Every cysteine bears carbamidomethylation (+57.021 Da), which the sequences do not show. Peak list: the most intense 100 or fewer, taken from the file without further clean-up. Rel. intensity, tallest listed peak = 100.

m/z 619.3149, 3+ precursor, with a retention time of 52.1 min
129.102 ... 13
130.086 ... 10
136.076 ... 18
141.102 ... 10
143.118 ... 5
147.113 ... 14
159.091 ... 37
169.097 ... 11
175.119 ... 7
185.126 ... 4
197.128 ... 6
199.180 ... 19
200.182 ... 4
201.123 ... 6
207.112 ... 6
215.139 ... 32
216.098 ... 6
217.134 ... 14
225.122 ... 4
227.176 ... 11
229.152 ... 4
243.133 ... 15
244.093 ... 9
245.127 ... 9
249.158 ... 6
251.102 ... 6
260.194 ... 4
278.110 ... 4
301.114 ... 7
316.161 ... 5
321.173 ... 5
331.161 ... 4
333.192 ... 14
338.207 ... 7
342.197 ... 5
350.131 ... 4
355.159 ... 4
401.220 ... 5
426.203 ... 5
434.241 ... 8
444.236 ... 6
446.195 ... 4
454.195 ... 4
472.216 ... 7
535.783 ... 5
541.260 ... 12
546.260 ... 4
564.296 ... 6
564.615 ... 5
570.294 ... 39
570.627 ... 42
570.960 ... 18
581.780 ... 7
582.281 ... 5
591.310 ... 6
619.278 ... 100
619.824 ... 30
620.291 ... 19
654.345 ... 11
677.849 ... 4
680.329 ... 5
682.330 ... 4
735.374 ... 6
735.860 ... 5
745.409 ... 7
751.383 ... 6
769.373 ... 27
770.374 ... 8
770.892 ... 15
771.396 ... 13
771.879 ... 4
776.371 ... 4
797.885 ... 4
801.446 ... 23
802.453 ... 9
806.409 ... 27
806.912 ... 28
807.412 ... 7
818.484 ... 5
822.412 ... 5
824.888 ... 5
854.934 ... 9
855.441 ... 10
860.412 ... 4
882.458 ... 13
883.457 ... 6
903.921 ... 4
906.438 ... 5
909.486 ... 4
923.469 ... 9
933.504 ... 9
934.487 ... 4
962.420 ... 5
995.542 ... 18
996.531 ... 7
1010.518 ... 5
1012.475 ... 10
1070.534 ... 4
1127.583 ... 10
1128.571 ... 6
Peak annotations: 147.113 is y1, 333.192 is y2, 434.241 is y3, 818.484 is y7, 933.504 is y8, 535.783 is y9^2, 1127.583 is y10, 564.296 is y10^2, 677.849 is y12^2, 735.374 is y13^2, 770.892 is y14^2, 806.409 is y15^2, 854.934 is y16^2, 570.294 is y16^3, 245.127 is b2, 316.161 is b3, 129.102 is y1-H2O, 130.086 is y1-NH3, 801.446 is y7-NH3, 797.885 is y15-NH3^2, 217.134 is a2, 301.114 is ADN internal, 355.159 is PAAD internal, 401.220 is LTW internal, 159.091 is imm. W, 570.627 is y16^3+i, 570.960 is y16^3+2i, 771.396 is y14^2+i, 802.453 is y7-NH3+i, 806.912 is y15^2+i, 807.412 is y15^2+2i, 855.441 is y16^2+i
Proposed peptides:
#1 FPAADNIGHDSLALTWK | 0.99
Calculated mass: 1854.9264 Da | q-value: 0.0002 | Protein's organism: Psylliodes chrysocephalus | Observed mass: 1854.923 Da

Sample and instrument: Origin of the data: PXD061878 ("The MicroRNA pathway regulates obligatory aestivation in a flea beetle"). The sample is from Psylliodes chrysocephalus. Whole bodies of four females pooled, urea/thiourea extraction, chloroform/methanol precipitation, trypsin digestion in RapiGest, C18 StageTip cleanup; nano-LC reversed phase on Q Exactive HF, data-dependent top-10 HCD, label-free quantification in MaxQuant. The sample: material: whole body, adult females (pool of 4). Cleaved with trypsin. Precursor fragmentation: HCD.